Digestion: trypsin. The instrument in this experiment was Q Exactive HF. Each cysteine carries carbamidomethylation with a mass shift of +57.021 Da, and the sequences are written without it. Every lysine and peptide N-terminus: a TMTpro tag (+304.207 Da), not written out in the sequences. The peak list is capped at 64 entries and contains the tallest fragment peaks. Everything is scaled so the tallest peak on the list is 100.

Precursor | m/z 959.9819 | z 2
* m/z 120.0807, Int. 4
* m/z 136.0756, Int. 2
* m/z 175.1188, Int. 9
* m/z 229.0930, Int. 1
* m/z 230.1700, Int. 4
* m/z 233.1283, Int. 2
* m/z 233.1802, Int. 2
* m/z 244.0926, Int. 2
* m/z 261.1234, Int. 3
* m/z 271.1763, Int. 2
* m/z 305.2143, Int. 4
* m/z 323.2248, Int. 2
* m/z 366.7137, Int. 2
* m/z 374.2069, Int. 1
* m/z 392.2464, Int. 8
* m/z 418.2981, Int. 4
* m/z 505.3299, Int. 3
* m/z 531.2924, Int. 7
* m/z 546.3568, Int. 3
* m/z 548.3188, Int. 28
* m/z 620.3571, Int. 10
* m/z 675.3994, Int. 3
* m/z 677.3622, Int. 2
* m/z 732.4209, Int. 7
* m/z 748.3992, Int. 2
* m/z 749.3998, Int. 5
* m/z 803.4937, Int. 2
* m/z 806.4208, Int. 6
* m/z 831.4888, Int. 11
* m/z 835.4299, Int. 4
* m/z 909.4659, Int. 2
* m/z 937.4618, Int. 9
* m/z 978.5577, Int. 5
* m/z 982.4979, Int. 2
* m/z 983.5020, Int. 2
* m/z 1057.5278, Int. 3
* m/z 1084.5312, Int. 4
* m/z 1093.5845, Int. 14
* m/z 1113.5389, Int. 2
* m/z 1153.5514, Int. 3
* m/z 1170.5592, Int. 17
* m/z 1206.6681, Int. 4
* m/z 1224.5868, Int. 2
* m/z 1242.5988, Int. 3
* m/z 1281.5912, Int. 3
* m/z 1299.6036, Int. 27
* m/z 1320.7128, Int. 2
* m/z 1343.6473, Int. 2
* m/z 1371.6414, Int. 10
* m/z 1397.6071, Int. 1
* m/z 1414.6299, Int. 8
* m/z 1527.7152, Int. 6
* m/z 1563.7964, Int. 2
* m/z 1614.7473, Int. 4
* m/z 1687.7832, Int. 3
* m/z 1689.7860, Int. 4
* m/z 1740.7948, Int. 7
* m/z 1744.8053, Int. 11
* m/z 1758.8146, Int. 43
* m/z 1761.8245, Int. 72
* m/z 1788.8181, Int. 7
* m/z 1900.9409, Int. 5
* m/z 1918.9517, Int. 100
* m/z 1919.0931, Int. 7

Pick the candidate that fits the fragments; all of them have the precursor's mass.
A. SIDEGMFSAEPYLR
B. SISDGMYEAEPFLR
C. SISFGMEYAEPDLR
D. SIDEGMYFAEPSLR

A, namely SIDEGMFSAEPYLR.

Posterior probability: 0.99
Identified fragments: parent (1918.9517), y4 (548.3188), y11 (1299.6036), y10 (1170.5592), b10 (1371.6414), b3 (620.3571), y1 (175.1188), b6 (937.4618), y12 (1414.6299), b1 (392.2464), y4-NH3 (531.2924), y13 (1527.7152), b5 (806.4208), b4 (749.3998), imm. F (120.0807), y7 (835.4299), b7 (1084.5312), cleaved tag (305.2143), b8-H2O (1153.5514), b9 (1242.5988), y11-H2O (1281.5912), b2 (505.3299), y8 13C (983.5020), y9 (1113.5389), a6 (909.4659), y8 (982.4979), b9-H2O (1224.5868), y2-NH3 (271.1763), y5 (677.3622), y6 (748.3992), a10 (1343.6473), imm. Y (136.0756), y12-NH3 (1397.6071), PYL internal (374.2069)